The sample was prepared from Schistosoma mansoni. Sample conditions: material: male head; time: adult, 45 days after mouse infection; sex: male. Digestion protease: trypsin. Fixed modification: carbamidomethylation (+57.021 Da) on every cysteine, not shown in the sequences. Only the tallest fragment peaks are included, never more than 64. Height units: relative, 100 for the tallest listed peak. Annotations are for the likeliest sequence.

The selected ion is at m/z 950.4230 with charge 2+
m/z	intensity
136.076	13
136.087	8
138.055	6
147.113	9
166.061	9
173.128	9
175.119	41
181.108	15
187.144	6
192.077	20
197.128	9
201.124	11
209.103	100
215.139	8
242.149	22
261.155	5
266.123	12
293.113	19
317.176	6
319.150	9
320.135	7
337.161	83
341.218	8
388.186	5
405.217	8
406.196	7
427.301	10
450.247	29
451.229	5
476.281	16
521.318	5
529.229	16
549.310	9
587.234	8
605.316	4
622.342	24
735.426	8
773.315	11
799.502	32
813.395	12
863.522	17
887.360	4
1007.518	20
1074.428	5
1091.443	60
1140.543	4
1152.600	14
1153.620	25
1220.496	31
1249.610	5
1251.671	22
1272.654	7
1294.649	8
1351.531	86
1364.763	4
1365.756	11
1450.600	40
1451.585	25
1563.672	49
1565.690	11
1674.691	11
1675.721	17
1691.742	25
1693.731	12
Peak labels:
209.103	b2
1351.531	y10
337.161	b3
1091.443	y8
1563.672	y12
175.119	y1
1450.600	y11
1220.496	y9
450.247	b4
1691.742	y13
242.149	QL internal
181.108	a2
266.123	HQ internal
773.315	y5
319.150	b3-18
549.310	b5
341.218	QLV internal
587.234	y4
320.135	b3-17
521.318	a5
1074.428	y8-17
887.360	y6
Sequence: AHQLVMEGFNWCHDR
Match probability: 99%
Calculated mass: 1898.8305 Da
Mass error: +0.5 ppm
Share of listed intensity explained: 57%
Cleavages seen: 10 of 14
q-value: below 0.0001
Protein's organism: Schistosoma mansoni
Measured neutral mass: 1898.831 Da